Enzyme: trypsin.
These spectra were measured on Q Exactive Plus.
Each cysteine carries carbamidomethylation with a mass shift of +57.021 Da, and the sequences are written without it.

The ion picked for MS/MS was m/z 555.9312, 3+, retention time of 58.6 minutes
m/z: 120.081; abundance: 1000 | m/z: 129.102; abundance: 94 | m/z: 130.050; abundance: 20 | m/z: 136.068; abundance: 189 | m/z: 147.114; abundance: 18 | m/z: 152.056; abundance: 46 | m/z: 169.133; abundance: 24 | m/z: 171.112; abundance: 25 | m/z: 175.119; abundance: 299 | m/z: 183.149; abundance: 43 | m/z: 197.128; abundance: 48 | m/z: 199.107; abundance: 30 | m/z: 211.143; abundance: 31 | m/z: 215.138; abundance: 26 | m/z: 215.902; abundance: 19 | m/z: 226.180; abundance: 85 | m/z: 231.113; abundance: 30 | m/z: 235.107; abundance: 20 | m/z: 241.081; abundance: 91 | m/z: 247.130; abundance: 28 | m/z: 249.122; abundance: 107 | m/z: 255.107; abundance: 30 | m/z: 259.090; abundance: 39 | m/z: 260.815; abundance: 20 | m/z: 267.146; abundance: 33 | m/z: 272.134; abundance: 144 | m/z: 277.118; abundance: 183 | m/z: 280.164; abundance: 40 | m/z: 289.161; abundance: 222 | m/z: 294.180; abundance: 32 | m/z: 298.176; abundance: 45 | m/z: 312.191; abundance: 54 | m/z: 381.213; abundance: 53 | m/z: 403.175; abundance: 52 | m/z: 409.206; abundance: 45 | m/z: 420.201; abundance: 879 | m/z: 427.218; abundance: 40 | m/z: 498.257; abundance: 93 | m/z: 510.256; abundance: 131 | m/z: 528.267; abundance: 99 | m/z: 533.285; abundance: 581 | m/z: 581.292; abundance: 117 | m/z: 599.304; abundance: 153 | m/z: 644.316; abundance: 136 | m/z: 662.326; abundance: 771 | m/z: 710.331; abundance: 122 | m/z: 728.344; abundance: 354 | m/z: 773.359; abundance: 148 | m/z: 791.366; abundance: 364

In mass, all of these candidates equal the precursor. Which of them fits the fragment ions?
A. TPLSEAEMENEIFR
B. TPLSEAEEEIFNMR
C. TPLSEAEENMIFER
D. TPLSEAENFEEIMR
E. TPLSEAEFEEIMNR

E = TPLSEAEFEEIMNR. Ion matches (b and y): 6 for A, 7 for B, 6 for C, 6 for D and 12 for E.

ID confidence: 0.99
Identified fragments: imm(F) 120.08; y3 420.20; y5 662.33; y4 533.29; y6 791.37; b7 728.34; y1 175.12; y2 289.16; int EF 277.12; b6 599.30; y6-H2O 773.36; y2-NH3 272.13; y5-H2O 644.32; b5-H2O 510.26; b7-H2O 710.33; b6-H2O 581.29; int EF-CO 249.12; b5 528.27; int PLSEA 498.26; int EE-H2O 241.08; b3 312.19; b4-H2O 381.21; y3-NH3 403.18; int PLS 298.18; int PL-CO 183.15; int PLSE 427.22; int PLS-H2O 280.16; int EE 259.09; y4 2+ 267.15; b3-H2O 294.18; int PL 211.14; b2 199.11; a2 171.11